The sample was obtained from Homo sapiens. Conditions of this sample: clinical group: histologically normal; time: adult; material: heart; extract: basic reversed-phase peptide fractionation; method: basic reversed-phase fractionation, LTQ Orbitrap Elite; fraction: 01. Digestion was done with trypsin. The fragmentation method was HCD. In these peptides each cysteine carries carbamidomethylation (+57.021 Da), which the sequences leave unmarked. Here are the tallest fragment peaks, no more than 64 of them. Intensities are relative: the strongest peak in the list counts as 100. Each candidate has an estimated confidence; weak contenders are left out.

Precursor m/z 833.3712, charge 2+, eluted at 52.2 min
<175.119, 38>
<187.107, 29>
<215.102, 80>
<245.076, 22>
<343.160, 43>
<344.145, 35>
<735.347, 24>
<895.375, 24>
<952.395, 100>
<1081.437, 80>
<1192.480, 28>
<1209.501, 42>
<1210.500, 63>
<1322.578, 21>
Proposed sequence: VDQLQEGCSYYFR at M+1
Estimated probability: 0.85
Alternative assignments: -
Formula: C73H105N19O24S | Explained intensity: 91% | From protein: Titin (TTN, Q8WZ42) | Position in protein: 22939-22951 | Organism: Homo sapiens | Order not shown by the fragments: V1-D2, S9-F12
Fragment annotation:
  175.119 y1
  187.107 a2
  215.102 b2
  343.160 b3
  735.347 y5
  895.375 y6
  952.395 y7
  1081.437 y8
  1192.480 y9-NH3
  1209.501 y9
  1210.500 y9 isotope
  1322.578 y10